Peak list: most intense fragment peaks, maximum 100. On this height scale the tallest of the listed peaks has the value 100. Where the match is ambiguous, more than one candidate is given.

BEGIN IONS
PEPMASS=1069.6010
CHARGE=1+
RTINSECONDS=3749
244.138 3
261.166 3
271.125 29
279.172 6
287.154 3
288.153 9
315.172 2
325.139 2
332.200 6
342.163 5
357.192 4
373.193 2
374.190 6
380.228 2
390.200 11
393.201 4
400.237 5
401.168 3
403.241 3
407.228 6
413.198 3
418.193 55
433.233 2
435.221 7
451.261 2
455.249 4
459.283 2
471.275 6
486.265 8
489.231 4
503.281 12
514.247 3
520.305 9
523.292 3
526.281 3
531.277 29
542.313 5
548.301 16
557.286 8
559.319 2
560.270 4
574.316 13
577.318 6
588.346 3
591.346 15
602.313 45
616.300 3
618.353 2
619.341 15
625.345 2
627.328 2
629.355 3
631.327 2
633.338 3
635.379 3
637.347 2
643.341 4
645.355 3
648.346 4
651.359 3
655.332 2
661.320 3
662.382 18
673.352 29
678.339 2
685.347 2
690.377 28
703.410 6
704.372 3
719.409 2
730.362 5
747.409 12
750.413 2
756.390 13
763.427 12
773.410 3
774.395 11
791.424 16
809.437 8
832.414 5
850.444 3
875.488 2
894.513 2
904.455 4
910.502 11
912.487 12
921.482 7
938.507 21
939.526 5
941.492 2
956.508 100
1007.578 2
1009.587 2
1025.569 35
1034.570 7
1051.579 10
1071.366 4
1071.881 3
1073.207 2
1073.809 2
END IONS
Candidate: MRFLAATFL
Confidence: high, 99%
Mods: none
Theoretical neutral mass: 1068.5790 Da
Precursor error: +13.7 ppm
Explained intensity: 41%
Source protein: NPC intracellular cholesterol transporter 2 (NPC2, P61916)
Residues: 1-9
Order not fixed by the main ion series: M1-R2
Fragment annotation: 279.172 = y2, 380.228 = y3, 451.261 = y4, 635.379 = y6, 288.153 = b2, 435.221 = b3, 548.301 = b4, 619.341 = b5, 690.377 = b6, 791.424 = b7, 938.507 = b8, 261.166 = y2-H2O, 433.233 = y4-H2O, 531.277 = b4-NH3, 602.313 = b5-NH3, 673.352 = b6-NH3, 773.410 = b7-H2O, 774.395 = b7-NH3, 921.482 = b8-NH3, 407.228 = a3, 520.305 = a4, 591.346 = a5, 662.382 = a6, 763.427 = a7, 910.502 = a8, 1051.579 = prec-H2O, 332.200 = int. FLA, 403.241 = int. FLAA, 939.526 = b8 M+1

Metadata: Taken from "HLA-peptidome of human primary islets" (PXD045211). This sample is of Homo sapiens origin. The sample: material: pancreatic islets; clinical group: non-diabetic donor; treatment: none (untreated); extract: HLA class I-bound peptides (W6/32 immunoprecipitation). No protease was used to prepare these peptides. Spectra from timsTOF SCP.